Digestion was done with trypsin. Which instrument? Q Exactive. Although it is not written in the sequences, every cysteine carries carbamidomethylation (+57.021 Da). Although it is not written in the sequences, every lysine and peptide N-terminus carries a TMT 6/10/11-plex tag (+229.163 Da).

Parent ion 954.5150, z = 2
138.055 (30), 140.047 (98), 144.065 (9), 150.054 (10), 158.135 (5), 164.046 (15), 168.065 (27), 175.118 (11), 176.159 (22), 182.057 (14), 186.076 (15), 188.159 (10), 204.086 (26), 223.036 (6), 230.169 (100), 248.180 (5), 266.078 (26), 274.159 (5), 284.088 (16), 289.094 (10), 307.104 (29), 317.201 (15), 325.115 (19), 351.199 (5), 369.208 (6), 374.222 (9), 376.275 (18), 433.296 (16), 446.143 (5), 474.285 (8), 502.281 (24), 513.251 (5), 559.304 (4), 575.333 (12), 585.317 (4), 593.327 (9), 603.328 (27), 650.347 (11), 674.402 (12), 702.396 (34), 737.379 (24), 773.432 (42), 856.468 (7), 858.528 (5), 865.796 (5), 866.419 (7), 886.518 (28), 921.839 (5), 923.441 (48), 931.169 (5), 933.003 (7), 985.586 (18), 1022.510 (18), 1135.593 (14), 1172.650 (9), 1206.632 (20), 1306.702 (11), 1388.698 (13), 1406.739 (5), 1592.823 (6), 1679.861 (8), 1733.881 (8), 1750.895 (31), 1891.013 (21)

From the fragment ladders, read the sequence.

The 2+ precursor at m/z 954.5150 corresponds to a neutral mass of 1907.015 Da.

We read the y series from the C-terminus, starting from water plus a proton (19.018):
y1 376.275: +357.257 = K(+229.16)
y2 433.296: +57.021 = G
y3 593.327: +160.031 = C(+57.02)
y4 650.347: +57.020 = G
y5 737.379: +87.032 = S
y6 866.419: +129.040 = E
y7 923.441: +57.022 = G
y8 1022.510: +99.069 = V
y9 1135.593: +113.083 = L/I
y10 1206.632: +71.039 = A
y12 1406.739: +200.107 = possibly L/I + S, or T + V
What remains between the final y ion and the whole peptide (MH+)? 501.28 = a gap that this step does not resolve

b series | from N-terminus | start H+ (1.007):
b1 317.201: +316.194 = S with the terminal +229.16
b2 374.222: +57.021 = G
b3 502.281: +128.059 = Q
b4 603.328: +101.047 = T
b5 702.396: +99.068 = V
b6 773.432: +71.036 = A
b7 886.518: +113.086 = L/I
b8 985.586: +99.068 = V

The matching peptide is SGQTVALVGESGCGK; 1907.019 Da is its calculated mass. The mass differences alone cannot distinguish L from I.

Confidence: 0.99
Ion assignments: 376.275: y1 +K; 433.296: y2 +G; 593.327: y3 +C; 650.347: y4 +G; 737.379: y5 +S; 866.419: y6 +E; 923.441: y7 +G; 1022.510: y8 +V; 1135.593: y9 +L; 1206.632: y10 +A; 1406.739: y12 +TV; 317.201: b1 +S; 374.222: b2 +G; 502.281: b3 +Q; 603.328: b4 +T; 702.396: b5 +V; 773.432: b6 +A; 886.518: b7 +L; 985.586: b8 +V; 585.317: b4-H2O; 474.285: a3; 575.333: a4; 674.402: a5; 230.169: tag ion